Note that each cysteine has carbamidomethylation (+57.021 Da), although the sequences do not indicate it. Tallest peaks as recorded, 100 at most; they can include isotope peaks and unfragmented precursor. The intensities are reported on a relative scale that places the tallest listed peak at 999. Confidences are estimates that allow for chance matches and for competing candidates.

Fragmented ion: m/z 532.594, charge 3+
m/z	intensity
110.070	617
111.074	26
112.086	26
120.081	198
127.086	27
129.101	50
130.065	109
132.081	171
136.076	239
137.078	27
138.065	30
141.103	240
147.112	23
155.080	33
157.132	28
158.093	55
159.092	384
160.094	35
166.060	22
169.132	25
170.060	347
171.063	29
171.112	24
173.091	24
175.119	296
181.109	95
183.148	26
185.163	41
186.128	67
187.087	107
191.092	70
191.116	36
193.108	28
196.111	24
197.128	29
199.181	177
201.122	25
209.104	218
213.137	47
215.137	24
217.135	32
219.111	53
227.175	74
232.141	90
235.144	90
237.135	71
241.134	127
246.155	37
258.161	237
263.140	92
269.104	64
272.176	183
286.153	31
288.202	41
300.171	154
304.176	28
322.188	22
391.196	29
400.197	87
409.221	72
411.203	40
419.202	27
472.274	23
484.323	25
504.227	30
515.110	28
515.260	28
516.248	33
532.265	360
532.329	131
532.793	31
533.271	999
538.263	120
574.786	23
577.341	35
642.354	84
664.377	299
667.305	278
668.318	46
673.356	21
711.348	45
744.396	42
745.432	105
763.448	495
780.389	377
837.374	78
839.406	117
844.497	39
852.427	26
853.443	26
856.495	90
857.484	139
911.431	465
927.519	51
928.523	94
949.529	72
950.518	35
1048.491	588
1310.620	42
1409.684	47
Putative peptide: WVYVHMIEEYAR (prob. 0.99)
Elemental formula: C75H106N18O19S; Calculated monoisotopic mass: 1594.7602 Da; Protein: DinB superfamily protein (SRIMR7_34780, A0ABY3ZBS5); Position in protein: 122-133
Peak assignments: y1 (175.119) | y2 (246.155) | y3 (409.221) | y4 (538.263) | y5 (667.305) | y6 (780.389) | y7 (911.431) | y8 (1048.491) | y10 (1310.620) | y11 (1409.684) | b2 (286.153) | y1-17 (158.093) | a2 (258.161) | int YVH (400.197) | immonium H (110.070) | immonium R-17 (112.086) | immonium Y (136.076) | immonium W (159.092) | immonium H isotope (111.074) | immonium Y isotope (137.078) | immonium W isotope (160.094)

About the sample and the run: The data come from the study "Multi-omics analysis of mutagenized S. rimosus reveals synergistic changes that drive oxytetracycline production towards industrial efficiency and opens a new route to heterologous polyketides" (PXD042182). Derived from Streptomyces rimosus subsp. rimosus. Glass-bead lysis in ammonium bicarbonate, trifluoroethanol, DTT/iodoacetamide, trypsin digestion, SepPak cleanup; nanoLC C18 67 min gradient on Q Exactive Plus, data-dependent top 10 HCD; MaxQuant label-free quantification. Sample conditions: material: cells. Digestion: trypsin. Fragments with a clear isotope pattern were recalculated as singly charged ions.